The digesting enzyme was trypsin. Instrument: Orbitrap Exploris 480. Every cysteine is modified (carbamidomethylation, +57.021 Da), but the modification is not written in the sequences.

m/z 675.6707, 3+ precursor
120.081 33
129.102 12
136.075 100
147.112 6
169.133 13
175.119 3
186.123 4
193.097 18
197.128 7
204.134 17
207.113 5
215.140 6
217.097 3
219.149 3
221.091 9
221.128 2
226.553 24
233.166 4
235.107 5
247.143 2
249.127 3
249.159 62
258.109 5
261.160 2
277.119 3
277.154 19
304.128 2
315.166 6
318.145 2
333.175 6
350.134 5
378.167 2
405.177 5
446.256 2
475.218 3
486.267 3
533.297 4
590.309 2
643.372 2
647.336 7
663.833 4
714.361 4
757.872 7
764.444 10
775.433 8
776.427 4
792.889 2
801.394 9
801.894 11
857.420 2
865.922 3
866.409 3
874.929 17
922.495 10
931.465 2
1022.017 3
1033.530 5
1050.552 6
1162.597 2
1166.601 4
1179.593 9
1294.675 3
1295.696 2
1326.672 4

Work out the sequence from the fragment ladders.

The precursor's neutral mass is 2023.990 Da, given m/z 675.6707 and charge 3+.

y ions, from the C-terminus, starting at water plus a proton (19.018):
y1 147.112: +128.094 = K
y2 204.134: +57.022 = G
y3 333.175: +129.041 = E
y4 446.256: +113.081 = L/I
y5 533.297: +87.041 = S
y6 647.336: +114.039 = N
y7 775.433: +128.097 = K
y8 922.495: +147.062 = F
y9 1050.552: +128.057 = Q
y10 1179.593: +129.041 = E
y11 1326.672: +147.079 = F
MH+ exceeds the last y ion by 698.33, corresponding to an open gap

These singly charged ions give only part of the sequence: {698.33}FEQFKNSLEGK. Mass does not tell L from I, so L stands for either.

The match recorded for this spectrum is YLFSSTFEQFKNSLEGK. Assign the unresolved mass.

698.33 = YLFSST (calculated 698.328)
Total: 2023.989 Da calculated, 2023.990 Da from the precursor.

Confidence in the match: 0.99
Ion assignments: 120.081 [imm(F)], 129.102 [y1-H2O], 136.075 [imm(Y)], 147.112 [y1], 186.123 [y2-H2O], 204.134 [y2], 207.113 [int(FS-CO)], 217.097 [int(FS-H2O)], 233.166 [int(LF-CO)], 235.107 [int(FS)], 249.159 [a2], 258.109 [int(EQ)], 261.160 [int(LF)], 277.119 [int(FE)], 277.154 [b2], 315.166 [y3-H2O], 333.175 [y3], 378.167 [int(TFE)], 405.177 [int(FEQ)], 446.256 [y4], 533.297 [y5], 590.309 [y10^2+], 647.336 [y6], 663.833 [y11^2+], 714.361 [y12^2+], 757.872 [y13^2+], 775.433 [y7], 792.889 [y14-NH3^2+], 801.394 [y14^2+], 801.894 [y14^2+ isotope], 865.922 [y15-H2O^2+], 866.409 [y15-NH3^2+], 874.929 [y15^2+], 922.495 [y8], 931.465 [y16^2+], 1033.530 [y9-NH3], 1050.552 [y9], 1179.593 [y10], 1326.672 [y11]